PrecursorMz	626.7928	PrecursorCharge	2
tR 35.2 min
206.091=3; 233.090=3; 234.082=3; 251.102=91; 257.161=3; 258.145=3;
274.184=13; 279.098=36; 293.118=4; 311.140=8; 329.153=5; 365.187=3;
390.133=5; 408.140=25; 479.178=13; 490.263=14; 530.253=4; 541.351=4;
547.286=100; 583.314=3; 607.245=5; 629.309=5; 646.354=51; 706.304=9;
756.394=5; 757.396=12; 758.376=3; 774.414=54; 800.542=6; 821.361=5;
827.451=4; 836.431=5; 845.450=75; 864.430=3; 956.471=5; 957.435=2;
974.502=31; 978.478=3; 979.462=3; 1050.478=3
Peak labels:
- 274.184: y2
- 490.263: y4
- 547.286: y5
- 646.354: y6
- 774.414: y7
- 845.450: y8
- 974.502: y9
- 279.098: b2
- 408.140: b3
- 479.178: b4
- 607.245: b5
- 706.304: b6
- 257.161: y2-NH3
- 530.253: y5-NH3
- 756.394: y7-H2O
- 956.471: y9-H2O
- 390.133: b3-H2O
- 251.102: a2
Possible peptides: {"DYEAQVGSEVR": "near certain, 99%"}
Molecular formula: C52H81N15O21 | Monoisotopic mass: 1251.5731 Da | Precursor error: -1.7 ppm | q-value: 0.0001

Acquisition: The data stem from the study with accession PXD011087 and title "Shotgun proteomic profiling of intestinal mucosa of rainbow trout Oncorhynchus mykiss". Sample: Oncorhynchus mykiss. Rainbow trout were bath-exposed to Yersinia ruckeri biotype 1 (CSF007-82) or biotype 2 (A7959-11), or mock-exposed to sterile broth, and the posterior intestinal mucosa was sampled to profile proteome changes. Pools of three fish form three biological replicates per group; these runs are the information-dependent acquisition runs at 3 days post exposure. Sample conditions: material: posterior intestinal mucosa; treatment: mock exposure (sterile tryptic soya broth); time: 3 days post exposure; extract: FASP tryptic digest. Proteolysis: trypsin. The mass spectrometer was TripleTOF 5600.